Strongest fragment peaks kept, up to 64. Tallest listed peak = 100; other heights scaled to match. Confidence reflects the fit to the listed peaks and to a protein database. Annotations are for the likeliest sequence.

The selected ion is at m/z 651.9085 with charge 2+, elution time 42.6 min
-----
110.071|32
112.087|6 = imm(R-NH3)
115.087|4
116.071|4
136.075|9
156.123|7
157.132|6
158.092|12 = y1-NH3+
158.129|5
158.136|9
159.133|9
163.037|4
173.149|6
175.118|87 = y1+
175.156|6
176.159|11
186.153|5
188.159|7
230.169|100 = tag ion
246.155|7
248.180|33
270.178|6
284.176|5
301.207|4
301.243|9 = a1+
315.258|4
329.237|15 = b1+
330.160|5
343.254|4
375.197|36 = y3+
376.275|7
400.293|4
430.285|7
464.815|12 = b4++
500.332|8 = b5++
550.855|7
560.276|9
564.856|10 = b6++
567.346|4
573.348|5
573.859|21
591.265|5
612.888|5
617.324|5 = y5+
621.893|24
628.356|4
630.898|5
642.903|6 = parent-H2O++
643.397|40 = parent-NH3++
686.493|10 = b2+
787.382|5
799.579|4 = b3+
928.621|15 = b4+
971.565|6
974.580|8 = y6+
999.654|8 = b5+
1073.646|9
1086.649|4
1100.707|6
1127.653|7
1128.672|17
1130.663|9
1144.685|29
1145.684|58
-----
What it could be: {"(tmt)-VK(tmt)LEAER": "99%"}
Elemental formula: C52[13C]8H105N13[15N]2O16; Monoisotopic mass: 1301.8073 Da; Mass error: -3.7 ppm; Cleavages seen: 6 of 6; Protein: Serine--tRNA ligase, cytoplasmic (Sars1, P26638); Neutral mass: 1301.802 Da; Order taken from the database: none

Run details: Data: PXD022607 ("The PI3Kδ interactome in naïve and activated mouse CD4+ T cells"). Material from Mus musculus was analysed. Sample details: material: CD4+ T cell blasts; extract: streptavidin affinity purification; mixed: p110δ-AviTag vs control pull-down, unstimulated vs TCR-stimulated. The digesting enzyme was trypsin. Instrument and fragmentation method: Q Exactive Plus, HCD.